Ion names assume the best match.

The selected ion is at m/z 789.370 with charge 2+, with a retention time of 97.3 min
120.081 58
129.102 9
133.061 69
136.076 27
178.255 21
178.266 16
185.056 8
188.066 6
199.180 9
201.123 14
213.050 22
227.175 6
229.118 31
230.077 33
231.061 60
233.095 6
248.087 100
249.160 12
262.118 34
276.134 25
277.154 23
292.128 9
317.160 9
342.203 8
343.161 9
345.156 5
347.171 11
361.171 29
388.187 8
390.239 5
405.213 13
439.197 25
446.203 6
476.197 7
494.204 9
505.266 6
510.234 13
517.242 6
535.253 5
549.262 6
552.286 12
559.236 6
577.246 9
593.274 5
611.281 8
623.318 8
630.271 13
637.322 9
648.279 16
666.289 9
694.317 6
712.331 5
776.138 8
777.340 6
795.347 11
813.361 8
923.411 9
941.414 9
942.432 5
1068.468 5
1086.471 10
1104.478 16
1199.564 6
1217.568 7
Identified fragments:
- y2, 248.087
- y1, 133.061
- y2-NH3, 231.061
- imm. F, 120.081
- b3, 262.118
- y2-H2O, 230.077
- int(ID), 229.118
- y3, 361.171
- imm. Y, 136.076
- int(FQY), 439.197
- int(FQ), 276.134
- int(YI), 277.154
- b7-H2O, 648.279
- b10, 1104.478
- int(ID-CO), 201.123
- int(QYI), 405.213
- int(AFQY), 510.234
- int(YI-CO), 249.160
- b8-H2O, 795.347
- int(AFQ), 347.171
- b10-H2O, 1086.471
- b5, 494.204
- y3-H2O, 343.161
- b7, 666.289
- int(II-CO), 199.180
- b9-H2O, 923.411
- b9, 941.414
- int(QY), 292.128
- b6-H2O, 577.246
- y5, 637.322
- b8, 813.361
- int(IID), 342.203
- b11, 1217.568
- b5-H2O, 476.197
- int(II), 227.175
- int(YIID), 505.266
- int(MT), 233.095
- b11-H2O, 1199.564
- int(YII), 390.239
Shortlist:
* GGFMTTAFQYIIDN: 0.99
Modifications: none | Share of listed intensity explained: 78% | Bonds covered: 9 of 13 | Source protein: Cathepsin S (CTSS, P25774) | Protein positions: 182-195 | Species: Homo sapiens | Neutral mass: 1576.725 Da | Order not shown by the fragments: G1-F3, M4-T5, T6-A7

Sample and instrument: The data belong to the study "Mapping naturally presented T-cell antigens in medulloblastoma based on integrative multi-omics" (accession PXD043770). The sample under study is from Homo sapiens. Sample conditions: material: brain tumor tissue; clinical group: medulloblastoma; extract: HLA class II immunoprecipitation (Tü39 and L243). Protease digestion: not performed. Measured on Orbitrap Fusion Lumos (HCD).